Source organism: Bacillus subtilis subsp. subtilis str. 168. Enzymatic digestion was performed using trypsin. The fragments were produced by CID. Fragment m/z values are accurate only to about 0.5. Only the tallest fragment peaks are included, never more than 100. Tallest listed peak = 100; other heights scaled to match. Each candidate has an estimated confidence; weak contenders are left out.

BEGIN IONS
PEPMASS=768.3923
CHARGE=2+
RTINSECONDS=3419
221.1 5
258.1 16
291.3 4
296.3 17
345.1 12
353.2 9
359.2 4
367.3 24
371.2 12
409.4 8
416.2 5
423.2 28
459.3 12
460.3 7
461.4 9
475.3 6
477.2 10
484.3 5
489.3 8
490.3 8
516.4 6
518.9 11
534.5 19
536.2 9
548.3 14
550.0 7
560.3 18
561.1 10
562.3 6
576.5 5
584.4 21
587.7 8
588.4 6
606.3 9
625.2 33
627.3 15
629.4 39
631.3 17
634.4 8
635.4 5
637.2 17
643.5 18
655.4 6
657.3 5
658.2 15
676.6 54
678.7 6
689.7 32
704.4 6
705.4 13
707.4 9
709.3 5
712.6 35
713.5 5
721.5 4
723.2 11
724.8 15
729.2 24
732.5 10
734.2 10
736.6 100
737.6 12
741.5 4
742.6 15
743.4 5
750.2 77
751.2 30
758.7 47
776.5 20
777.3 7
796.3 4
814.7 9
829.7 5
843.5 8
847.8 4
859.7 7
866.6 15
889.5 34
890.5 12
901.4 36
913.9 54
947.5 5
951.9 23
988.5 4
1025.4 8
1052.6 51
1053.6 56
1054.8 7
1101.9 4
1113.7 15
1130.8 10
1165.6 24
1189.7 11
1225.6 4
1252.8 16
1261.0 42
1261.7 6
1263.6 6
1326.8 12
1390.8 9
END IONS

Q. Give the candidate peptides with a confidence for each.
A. {"IAVSLYLSEHM[Oxidation]EK": "99%"}

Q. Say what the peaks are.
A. 676.6 y11++, 1052.6 y8, 629.4 b6-H2O, 889.5 y7, 689.7 y5, 423.2 y3, 1165.6 y9, 776.5 y6, 560.3 y4, 1252.8 y10, 742.6 b7-H2O, 1113.7 b10, 890.5 y7 isotope, 371.2 b4, 353.2 b4-H2O, 777.3 y6 isotope, 484.3 b5, 743.4 b7-H2O isotope, 829.7 b8-H2O, 847.8 b8